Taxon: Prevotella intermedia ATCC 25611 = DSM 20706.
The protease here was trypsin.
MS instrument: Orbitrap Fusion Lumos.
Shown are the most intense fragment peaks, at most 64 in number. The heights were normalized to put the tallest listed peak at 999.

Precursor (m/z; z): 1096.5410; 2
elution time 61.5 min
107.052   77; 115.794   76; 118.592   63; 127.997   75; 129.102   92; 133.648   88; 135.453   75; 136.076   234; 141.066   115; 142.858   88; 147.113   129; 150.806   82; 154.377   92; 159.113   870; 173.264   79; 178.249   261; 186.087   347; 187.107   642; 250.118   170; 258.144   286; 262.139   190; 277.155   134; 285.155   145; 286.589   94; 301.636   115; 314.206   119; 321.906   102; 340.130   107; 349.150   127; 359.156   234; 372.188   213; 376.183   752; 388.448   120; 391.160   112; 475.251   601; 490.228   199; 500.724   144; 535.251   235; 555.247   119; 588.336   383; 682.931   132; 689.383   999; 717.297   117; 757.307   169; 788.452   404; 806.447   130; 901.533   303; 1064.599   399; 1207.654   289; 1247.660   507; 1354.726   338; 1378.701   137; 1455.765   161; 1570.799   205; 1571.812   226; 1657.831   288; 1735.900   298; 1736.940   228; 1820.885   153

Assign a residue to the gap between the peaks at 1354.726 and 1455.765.
Observed difference: 101.039. Matching residue: threonine (T). Residue mass: 101.048.

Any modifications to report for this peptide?
Yes, report methylation on E10.

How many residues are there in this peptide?
Its length is 19 residues.

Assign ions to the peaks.
y1 147.113 | y2 262.139 | y3 376.183 | y4 475.251 | y5 588.336 | y6 689.383 | y7 788.452 | y8 901.533 | y9 1064.599 | y10 1207.654 | y11 1354.726 | y12 1455.765 | y13 1570.799 | y14 1657.831 | y15 1820.885 | b2 187.107 | b3 258.144 | b4 372.188 | b5 535.251 | y1-H2O 129.102 | y3-NH3 359.156 | a2 159.113 | int(AN) 186.087 | int(YL) 277.155 | int(VAN) 285.155 | int(LVT) 314.206 | int(ANY) 349.150 | int(TFE[Methyl]Y) 555.247 | Imm-Y 136.076 | y13 isotope 1571.812

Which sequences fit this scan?
SVANYSDTFE[Methyl]YLVTLVNDK
Reliability: highly likely

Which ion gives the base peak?
The peak at m/z 689.383 is assigned to y6, which represents the last 6 residues (TLVNDK), charge 1+.